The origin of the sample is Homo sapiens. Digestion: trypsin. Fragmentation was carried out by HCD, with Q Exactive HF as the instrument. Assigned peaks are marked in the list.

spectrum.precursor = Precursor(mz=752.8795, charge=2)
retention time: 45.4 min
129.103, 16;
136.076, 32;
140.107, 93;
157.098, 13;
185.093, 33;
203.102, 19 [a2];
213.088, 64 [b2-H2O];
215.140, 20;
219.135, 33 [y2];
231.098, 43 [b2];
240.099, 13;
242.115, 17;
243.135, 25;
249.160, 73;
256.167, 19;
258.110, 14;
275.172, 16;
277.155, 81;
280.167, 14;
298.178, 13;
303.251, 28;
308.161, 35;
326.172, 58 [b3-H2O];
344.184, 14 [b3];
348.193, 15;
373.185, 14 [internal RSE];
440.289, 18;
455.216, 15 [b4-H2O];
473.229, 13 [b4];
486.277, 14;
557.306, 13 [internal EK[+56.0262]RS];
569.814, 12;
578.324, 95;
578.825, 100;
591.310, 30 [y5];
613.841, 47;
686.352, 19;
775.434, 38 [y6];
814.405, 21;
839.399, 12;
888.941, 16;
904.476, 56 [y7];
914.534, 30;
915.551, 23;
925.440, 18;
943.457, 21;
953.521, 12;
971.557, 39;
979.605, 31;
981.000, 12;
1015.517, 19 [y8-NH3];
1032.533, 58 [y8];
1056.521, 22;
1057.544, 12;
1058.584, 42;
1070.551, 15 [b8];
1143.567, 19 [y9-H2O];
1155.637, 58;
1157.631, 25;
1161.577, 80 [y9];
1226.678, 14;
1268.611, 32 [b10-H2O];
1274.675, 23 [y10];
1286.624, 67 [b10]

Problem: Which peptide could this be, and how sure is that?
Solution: {"ETIEQEK[+56.0262]RSEIS": "90%"}

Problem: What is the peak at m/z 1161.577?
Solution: It is y9 at m/z 1161.577: the last 9 residues (EQEKRSEIS), charge 1+.

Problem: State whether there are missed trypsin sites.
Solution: The peptide has 1, after R8.